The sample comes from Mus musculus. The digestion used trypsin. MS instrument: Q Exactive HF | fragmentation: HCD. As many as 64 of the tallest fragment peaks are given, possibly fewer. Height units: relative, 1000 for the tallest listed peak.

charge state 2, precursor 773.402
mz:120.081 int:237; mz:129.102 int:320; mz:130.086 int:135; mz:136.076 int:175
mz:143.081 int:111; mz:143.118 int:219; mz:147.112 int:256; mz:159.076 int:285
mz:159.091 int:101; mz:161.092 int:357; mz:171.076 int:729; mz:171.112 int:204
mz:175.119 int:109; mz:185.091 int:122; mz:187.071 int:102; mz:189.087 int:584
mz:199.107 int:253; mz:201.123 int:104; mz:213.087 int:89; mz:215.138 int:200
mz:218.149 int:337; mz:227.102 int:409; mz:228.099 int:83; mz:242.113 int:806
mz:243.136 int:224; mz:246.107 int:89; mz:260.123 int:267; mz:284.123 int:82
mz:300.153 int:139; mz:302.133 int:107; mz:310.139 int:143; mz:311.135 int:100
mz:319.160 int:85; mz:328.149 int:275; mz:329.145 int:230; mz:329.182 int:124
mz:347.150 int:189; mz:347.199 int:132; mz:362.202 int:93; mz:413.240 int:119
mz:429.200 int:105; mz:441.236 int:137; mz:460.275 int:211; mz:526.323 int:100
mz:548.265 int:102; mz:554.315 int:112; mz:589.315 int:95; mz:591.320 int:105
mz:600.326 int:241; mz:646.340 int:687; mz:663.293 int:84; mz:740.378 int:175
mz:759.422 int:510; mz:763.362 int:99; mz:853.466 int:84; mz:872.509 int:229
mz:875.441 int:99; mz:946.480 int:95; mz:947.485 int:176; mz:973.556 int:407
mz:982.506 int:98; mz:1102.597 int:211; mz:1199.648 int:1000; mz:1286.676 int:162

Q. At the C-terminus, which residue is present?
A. Lysine, K.

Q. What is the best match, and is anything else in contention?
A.
1) TSASPETLLGEIEAK (99%)

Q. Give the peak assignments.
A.
| m/z | ion |
|---|---|
| 129.102 | y1-H2O |
| 130.086 | y1-NH3 |
| 143.118 | internal LG-CO |
| 147.112 | y1 |
| 159.076 | internal SA |
| 161.092 | a2 |
| 171.076 | b2-H2O |
| 171.112 | internal LG |
| 185.091 | internal SP |
| 187.071 | internal GE |
| 189.087 | b2 |
| 199.107 | internal PE-CO |
| 201.123 | y2-NH3 |
| 215.138 | internal TL |
| 218.149 | y2 |
| 227.102 | internal PE |
| 228.099 | internal SAS-H2O |
| 242.113 | b3-H2O |
| 243.136 | internal EI |
| 246.107 | internal SAS |
| 260.123 | b3 |
| 300.153 | internal LGE |
| 310.139 | internal PET-H2O |
| 328.149 | internal PET |
| 329.145 | b4-H2O |
| 329.182 | y3-H2O |
| 413.240 | internal LLGE |
| 429.200 | internal GEIE |
| 441.236 | internal PETL |
| 460.275 | y4 |
| 554.315 | internal PETLL |
| 589.315 | y5 |
| 591.320 | y11-H2O++ |
| 600.326 | y11++ |
| 646.340 | y6 |
| 759.422 | y7 |
| 872.509 | y8 |
| 973.556 | y9 |
| 1102.597 | y10 |
| 1199.648 | y11 |
| 1286.676 | y12 |

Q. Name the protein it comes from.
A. UPF3 regulator of nonsense transcripts homolog A (Yeast) (Upf3a, Q3ULJ3), residues 189 to 203; it is shared, with other genes numbering 1.

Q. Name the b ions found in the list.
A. b2 and b3.